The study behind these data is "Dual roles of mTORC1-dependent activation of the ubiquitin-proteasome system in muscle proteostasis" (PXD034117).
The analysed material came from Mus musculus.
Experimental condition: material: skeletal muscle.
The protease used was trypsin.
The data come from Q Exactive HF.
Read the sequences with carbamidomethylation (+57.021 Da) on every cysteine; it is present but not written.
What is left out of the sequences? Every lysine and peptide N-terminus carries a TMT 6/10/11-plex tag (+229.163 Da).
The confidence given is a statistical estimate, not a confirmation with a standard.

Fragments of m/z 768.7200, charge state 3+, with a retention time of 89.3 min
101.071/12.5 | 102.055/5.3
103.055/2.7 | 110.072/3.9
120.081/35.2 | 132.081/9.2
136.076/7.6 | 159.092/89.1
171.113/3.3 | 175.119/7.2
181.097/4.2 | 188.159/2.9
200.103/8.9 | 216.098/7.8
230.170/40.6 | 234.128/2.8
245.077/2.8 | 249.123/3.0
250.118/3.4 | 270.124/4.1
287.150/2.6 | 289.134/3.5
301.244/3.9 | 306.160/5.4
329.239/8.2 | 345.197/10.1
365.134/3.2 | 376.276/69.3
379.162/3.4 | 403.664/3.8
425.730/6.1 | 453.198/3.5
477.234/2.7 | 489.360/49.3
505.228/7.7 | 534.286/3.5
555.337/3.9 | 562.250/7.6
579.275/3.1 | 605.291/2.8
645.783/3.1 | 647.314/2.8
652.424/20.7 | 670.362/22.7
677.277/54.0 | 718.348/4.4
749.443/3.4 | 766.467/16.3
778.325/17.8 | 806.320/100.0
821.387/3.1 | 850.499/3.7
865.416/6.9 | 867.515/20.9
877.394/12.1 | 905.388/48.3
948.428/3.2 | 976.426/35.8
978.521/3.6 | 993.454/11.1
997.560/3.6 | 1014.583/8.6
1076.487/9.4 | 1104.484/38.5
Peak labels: 376.276 [y1 +K]; 489.360 [y2 +L]; 652.424 [y3 +Y]; 766.467 [y4 +N]; 867.515 [y5 +T]; 1014.583 [y6 +F]; 345.197 [b1 +D]; 505.228 [b2 +C]; 562.250 [b3 +G]; 677.277 [b4 +D]; 806.320 [b5 +E]; 905.388 [b6 +V]; 976.426 [b7 +A]; 1104.484 [b8 +Q]; 749.443 [y4-NH3]; 997.560 [y6-NH3]; 477.234 [a2]; 778.325 [a5]; 877.394 [a6]; 948.428 [a7]; 1076.487 [a8]; 171.113 [int(VA)]; 200.103 [int(AQ)]; 216.098 [int(TN)]; 245.077 [int(DE)]; 249.123 [int(FT)]; 379.162 [int(TNY)]; 101.071 [Imm-Q]; 102.055 [Imm-E]; 120.081 [Imm-F]; 136.076 [Imm-Y]; 159.092 [Imm-W]; 230.170 [whole tag]
Sequences that fit: {"DCGDEVAQWFTNYLK": "99%"}
PTMs: only the fixed ones; Calculated monoisotopic mass: 2303.1298 Da; Precursor error: +3.6 ppm; Matched intensity: 83%; Backbone bonds with an ion: 14 of 14; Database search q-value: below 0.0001